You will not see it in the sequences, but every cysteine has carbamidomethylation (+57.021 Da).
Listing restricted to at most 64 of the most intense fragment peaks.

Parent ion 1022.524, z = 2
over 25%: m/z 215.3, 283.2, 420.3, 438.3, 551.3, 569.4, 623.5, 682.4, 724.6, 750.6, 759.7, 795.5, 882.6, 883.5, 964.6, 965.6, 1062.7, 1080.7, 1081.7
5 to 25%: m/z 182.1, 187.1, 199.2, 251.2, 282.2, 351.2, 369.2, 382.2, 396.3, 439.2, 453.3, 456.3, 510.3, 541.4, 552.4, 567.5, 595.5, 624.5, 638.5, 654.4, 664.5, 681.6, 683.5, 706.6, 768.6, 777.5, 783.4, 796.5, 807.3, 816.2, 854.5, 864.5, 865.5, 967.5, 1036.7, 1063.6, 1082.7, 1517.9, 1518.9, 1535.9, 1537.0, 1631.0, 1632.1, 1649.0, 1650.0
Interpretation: LHMAGLTASPTPPSSSIITY, 99%
Explained intensity: 64%
Cleavages seen: 14 of 19
Species: Homo sapiens
Observed mass: 2043.033 Da
Order not fixed by the main ion series: L1-H2, P10-T11, P12-S14
Assigned peaks: [(1080.7, "b11"), (882.6, "b9"), (964.6, "y9"), (1081.7, "b11 iso1"), (283.2, "y2"), (1062.7, "b11-18"), (623.5, "b6"), (795.5, "b8"), (965.6, "y9 iso1"), (883.5, "b9 iso1"), (724.6, "b7"), (251.2, "b2"), (864.5, "b9-18"), (1063.6, "b11-18 iso1"), (777.5, "b8-18"), (768.6, "b16^2"), (382.2, "b3"), (510.3, "b5"), (796.5, "b8 iso1"), (1517.9, "b16-18"), (182.1, "y1"), (706.6, "b7-18"), (1518.9, "b16-18 iso1"), (683.5, "y6"), (1649.0, "b17"), (1650.0, "b17 iso1"), (453.3, "b4"), (681.6, "b14^2"), (624.5, "b6 iso1"), (865.5, "b9-18 iso1"), (1535.9, "b16"), (854.5, "a9"), (595.5, "a6"), (1537.0, "b16 iso1"), (1631.0, "b17-18"), (396.3, "y3"), (1632.1, "b17-18 iso1")]

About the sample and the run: The origin of the sample is Homo sapiens. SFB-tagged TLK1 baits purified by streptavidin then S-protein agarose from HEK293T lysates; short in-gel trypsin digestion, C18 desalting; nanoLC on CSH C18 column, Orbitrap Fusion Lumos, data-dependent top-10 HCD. Recorded for this sample: strain: HEK293T; material: cells; treatment: tandem affinity purification with SFB-TLK1 bait; extract: streptavidin and S-protein affinity purified complexes. Cleaved with trypsin. Instrument of acquisition: Orbitrap Fusion Lumos. Fragments were measured at unit resolution, so match them within 0.5 m/z.